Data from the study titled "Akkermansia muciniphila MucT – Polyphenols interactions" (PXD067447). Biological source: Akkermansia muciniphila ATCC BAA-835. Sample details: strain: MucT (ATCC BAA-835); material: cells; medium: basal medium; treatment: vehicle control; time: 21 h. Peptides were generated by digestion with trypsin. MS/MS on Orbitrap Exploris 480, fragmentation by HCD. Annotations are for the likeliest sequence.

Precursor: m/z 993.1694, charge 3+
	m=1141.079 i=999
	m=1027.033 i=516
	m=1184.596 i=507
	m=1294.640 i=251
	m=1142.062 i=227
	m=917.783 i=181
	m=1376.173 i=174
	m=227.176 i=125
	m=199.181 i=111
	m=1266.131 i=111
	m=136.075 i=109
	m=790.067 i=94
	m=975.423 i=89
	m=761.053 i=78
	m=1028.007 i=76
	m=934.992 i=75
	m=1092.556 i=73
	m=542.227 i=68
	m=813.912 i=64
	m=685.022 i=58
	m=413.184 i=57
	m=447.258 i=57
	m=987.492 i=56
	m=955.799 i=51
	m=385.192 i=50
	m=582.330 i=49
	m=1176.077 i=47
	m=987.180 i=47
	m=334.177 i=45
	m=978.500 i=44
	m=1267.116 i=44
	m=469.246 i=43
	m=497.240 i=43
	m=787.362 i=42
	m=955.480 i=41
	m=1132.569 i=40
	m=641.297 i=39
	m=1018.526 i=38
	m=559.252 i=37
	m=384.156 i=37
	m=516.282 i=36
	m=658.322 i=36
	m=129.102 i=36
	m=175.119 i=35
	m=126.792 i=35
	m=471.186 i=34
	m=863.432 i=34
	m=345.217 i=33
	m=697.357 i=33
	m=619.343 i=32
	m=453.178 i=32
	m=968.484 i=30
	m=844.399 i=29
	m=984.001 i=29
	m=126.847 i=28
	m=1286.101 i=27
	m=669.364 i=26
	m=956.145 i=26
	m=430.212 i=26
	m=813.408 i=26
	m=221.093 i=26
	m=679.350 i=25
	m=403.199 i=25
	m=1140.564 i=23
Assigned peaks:
| m/z | ion |
|---|---|
| 175.12 | y1 +R |
| 968.48 | y8 |
| 619.34 | y10^2+ +LR |
| 934.99 | y15^2+ |
| 978.50 | y16^2+ +S |
| 1027.03 | y17^2+ +P |
| 1092.56 | y18^2+ +M |
| 1141.08 | y19^2+ +P |
| 1184.60 | y20^2+ +S |
| 1266.13 | y21^2+ +Y |
| 1294.64 | y22^2+ +G |
| 863.43 | y22^3+ |
| 1376.17 | y23^2+ +Y |
| 917.78 | y23^3+ |
| 955.48 | y24^3+ +L |
| 227.18 | b2 +IL |
| 447.26 | b4 +YG |
| 697.36 | b6 +YS |
| 1018.53 | y17-NH3^2+ |
| 1132.57 | y19-NH3^2+ |
| 1176.08 | y20-NH3^2+ |
| 679.35 | b6-H2O |
| 199.18 | a2 |
| 669.36 | a6 |
| 987.18 | prec-H2O^3+ |
| 987.49 | prec-NH3^3+ |
| 221.09 | int(YG) |
| 334.18 | int(LYG) |
| 384.16 | int(YGY) |
| 413.18 | int(SPMP) |
| 471.19 | int(YGYS) |
| 497.24 | int(LYGY) |
| 559.25 | int(PSPYN) |
| 136.08 | Y immonium |
Possible peptides:
- ILYGYSPMPSPYNKELRPTMTLYSR | 99%
Modified residues: none | Formula: C136H209N33O38S2 | Calculated monoisotopic mass: 2976.4878 Da | Protein's organism: Akkermansia muciniphila | Neutral mass: 2976.486 Da